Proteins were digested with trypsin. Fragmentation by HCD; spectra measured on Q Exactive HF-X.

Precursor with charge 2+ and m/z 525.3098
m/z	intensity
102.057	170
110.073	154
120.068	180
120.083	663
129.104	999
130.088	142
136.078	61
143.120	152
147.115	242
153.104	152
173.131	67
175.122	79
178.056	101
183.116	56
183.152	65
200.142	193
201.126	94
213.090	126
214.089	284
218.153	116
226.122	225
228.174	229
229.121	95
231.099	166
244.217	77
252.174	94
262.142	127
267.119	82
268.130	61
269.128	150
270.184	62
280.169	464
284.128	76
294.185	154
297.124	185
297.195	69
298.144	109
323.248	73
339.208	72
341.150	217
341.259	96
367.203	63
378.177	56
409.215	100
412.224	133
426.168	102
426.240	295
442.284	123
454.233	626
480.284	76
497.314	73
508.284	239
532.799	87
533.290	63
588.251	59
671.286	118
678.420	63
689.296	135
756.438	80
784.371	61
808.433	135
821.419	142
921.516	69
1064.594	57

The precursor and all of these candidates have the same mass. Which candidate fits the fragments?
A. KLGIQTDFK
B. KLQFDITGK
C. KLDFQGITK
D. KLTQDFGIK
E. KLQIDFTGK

KLGIQTDFK, option A. Matches among the b and y ions: 6 for A, 4 for B, 3 for C, 4 for D and 3 for E.

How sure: 0.99
Peak identities: 120.083: imm. F, 129.104: y1-H2O, 130.088: y1-NH3, 147.115: y1, 294.185: y2, 367.203: y6-H2O++, 409.215: y3, 756.438: b7, 808.433: y7, 921.516: y8